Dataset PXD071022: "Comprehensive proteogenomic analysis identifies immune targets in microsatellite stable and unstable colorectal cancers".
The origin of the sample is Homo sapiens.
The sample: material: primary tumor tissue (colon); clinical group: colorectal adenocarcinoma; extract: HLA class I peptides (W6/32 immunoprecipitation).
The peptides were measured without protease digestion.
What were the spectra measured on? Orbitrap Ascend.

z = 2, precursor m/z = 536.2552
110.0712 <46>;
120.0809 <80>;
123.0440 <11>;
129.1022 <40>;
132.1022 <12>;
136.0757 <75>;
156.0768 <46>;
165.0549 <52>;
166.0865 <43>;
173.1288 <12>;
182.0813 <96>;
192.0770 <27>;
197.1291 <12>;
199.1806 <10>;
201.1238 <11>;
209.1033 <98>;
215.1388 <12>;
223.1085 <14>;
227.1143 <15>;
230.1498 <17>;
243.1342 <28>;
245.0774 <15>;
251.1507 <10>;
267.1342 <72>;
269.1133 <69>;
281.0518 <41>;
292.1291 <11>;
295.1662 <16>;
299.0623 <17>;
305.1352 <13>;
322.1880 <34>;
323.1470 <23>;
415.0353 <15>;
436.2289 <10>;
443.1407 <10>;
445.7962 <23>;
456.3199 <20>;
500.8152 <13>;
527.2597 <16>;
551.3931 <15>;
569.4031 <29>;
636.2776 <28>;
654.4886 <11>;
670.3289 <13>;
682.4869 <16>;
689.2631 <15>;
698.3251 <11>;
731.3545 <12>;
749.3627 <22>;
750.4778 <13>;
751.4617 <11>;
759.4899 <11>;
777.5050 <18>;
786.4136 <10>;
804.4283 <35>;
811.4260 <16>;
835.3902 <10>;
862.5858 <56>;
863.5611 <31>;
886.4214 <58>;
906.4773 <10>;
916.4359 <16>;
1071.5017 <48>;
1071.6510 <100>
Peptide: GQHLFDFAH (high, 99%)
PTMs: none
Molecular formula: C50H66N14O13
Calculated mass: 1070.4934 Da
Precursor mass error: +2.3 ppm
Backbone bonds with an ion: 6 of 8
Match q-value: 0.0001
Peak identities:
110.07 → immonium H
120.08 → immonium F
156.08 → y1
209.10 → y2-H2O
227.11 → y2
305.14 → b3-H2O
323.15 → b3
436.23 → b4
636.28 → y5
670.33 → a6
698.33 → b6
731.35 → y6-H2O
749.36 → y6
886.42 → y7
916.44 → b8
1071.50 → precursor